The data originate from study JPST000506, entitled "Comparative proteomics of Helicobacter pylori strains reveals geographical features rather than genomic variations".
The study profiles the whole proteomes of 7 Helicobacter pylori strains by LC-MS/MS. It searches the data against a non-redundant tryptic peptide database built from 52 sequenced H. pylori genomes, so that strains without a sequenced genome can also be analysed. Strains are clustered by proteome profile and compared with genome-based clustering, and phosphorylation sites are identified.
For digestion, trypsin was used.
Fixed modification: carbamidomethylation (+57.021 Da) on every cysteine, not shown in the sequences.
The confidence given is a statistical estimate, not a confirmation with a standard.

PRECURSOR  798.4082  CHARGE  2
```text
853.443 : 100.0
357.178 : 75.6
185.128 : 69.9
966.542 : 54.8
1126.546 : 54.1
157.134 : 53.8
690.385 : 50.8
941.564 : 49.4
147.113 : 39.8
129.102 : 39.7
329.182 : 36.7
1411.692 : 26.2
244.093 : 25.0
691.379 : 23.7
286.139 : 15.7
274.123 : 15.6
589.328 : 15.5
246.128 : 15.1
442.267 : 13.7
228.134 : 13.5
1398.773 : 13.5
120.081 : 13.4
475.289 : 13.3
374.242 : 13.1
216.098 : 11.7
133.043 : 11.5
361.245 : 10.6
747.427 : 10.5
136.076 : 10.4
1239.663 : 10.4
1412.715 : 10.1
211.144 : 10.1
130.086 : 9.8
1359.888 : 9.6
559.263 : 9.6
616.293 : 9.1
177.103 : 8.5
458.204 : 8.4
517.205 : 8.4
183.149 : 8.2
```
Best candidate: IAGDLCIYTNTNIK (99%)
Chemical formula: C69H114N18O23S
Calculated monoisotopic mass: 1594.8025 Da
Explained intensity: 78%
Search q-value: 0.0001
Protein: ATP-dependent protease subunit HslV (hslV, O25253)
Position in protein: 163-176
Species: Helicobacter pylori
Ions assigned:
- y1, 147.113
- y3, 374.242
- y4, 475.289
- y5, 589.328
- y6, 690.385
- y7, 853.443
- y8, 966.542
- y9, 1126.546
- y10, 1239.663
- y12, 1411.692
- b2, 185.128
- b4, 357.178
- y1-18, 129.102
- y1-17, 130.086
- a2, 157.134
- a4, 329.182
- internal-TN, 216.098
- internal-NI, 228.134
- internal-AGD, 244.093
- internal-LC-28, 246.128
- internal-LC, 274.123
- internal-GDL, 286.139
- immonium C(cam), 133.043
- immonium Y, 136.076